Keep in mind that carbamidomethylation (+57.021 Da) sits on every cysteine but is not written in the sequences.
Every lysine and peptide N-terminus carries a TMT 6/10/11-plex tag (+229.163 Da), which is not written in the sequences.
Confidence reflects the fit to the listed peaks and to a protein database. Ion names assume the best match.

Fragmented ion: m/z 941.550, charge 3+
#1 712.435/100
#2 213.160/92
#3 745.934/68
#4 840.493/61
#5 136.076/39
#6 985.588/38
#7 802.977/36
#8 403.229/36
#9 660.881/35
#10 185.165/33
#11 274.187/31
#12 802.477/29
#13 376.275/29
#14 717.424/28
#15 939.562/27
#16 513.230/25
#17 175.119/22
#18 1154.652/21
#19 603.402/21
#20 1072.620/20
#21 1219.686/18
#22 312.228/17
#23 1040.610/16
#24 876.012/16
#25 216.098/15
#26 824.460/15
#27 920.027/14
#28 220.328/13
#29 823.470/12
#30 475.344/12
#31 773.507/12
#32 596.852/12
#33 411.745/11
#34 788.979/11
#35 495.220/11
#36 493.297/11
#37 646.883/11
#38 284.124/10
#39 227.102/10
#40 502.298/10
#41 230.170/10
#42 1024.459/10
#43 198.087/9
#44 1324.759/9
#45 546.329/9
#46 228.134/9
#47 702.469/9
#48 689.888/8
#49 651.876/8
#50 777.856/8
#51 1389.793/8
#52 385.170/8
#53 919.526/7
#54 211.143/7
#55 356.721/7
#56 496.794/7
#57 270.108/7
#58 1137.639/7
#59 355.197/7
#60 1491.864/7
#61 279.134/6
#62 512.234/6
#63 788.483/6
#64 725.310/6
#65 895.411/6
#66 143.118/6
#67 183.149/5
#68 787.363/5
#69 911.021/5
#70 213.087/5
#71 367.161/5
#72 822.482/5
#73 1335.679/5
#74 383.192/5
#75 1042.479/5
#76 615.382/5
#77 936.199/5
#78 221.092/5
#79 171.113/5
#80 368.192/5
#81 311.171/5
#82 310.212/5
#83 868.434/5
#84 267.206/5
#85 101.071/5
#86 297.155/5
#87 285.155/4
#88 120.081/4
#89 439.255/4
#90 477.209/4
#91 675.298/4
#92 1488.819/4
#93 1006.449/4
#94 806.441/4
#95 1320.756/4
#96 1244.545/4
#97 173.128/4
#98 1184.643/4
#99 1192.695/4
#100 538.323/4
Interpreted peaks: y1 376.275; y2 475.344; y3 603.402; y4 702.469; y5 773.507; y7 985.588; y7++ 493.297; y8 1072.620; y9 1219.686; y11 1389.793; b4++ 496.794; b5++ 546.329; b6 1192.695; b6++ 596.852; b7 1320.756; b7++ 660.881; b8++ 717.424; b9++ 745.934; b10++ 802.477; b11++ 876.012; b12++ 919.526; b7-H2O++ 651.876; b12-NH3++ 911.021; internal-PDA 284.124; internal-PDAV 383.192; Imm-Q 101.071; Imm-F 120.081; intact tag 230.170; b10++ isotope 802.977; b12++ isotope 920.027
Leading candidate: KEFEVTQLGIFSPDAVQVK, confident, 99%
PTMs: only the fixed ones
Formula: C122[13C]12H215N26[15N]3O36
Calculated monoisotopic mass: 2821.6198 Da
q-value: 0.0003
Protein's organism: Oceanidesulfovibrio marinus
Precursor neutral mass: 2821.628 Da
Residues whose order the peaks leave open: K1-E4, P13-D14

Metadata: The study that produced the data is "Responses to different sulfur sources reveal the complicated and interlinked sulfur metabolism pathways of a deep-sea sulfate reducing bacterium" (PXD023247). Sample: Oceanidesulfovibrio marinus. Conditions of this sample: run type: fraction series; strain: CS1; material: cells. Digestion: trypsin. Measured on Q Exactive Plus (HCD).